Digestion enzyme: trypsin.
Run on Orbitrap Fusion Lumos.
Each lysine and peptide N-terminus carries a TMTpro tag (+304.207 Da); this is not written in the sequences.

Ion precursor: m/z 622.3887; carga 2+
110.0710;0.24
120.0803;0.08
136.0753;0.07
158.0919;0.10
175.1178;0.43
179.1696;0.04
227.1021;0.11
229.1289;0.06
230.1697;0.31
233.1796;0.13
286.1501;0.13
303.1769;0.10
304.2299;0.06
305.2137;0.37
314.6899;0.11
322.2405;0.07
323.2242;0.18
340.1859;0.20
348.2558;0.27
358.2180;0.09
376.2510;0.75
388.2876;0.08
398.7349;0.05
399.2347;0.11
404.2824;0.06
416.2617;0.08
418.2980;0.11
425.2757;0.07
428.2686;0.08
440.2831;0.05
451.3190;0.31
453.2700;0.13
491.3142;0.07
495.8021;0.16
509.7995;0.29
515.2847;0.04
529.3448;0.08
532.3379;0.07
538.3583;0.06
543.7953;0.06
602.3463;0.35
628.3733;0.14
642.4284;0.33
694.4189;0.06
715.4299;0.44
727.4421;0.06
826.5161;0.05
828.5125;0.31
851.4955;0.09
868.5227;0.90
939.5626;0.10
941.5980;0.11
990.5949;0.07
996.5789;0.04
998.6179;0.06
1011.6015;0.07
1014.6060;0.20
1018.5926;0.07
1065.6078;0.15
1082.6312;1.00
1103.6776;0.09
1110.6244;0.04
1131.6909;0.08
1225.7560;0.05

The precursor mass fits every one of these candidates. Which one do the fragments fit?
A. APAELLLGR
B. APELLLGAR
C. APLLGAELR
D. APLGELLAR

B, which is APELLLGAR.

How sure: confident
Fragment matches: y8+ (868.5227) | b1+ (376.2510) | b4+ (715.4299) | y1+ (175.1178) | intact tag (305.2137) | b3+ (602.3463) | y6+ (642.4284) | b5+ (828.5125) | a1+ (348.2558) | PEL internal (340.1859) | y3-NH3+ (286.1501) | PELL internal (453.2700) | PE internal (227.1021) | b6+ (941.5980) | y4-NH3+ (399.2347) | y3+ (303.1769) | y1-NH3+ (158.0919) | y8-NH3+ (851.4955) | y4+ (416.2617) | y5+ (529.3448) | y2-NH3+ (229.1289) | b7+ (998.6179)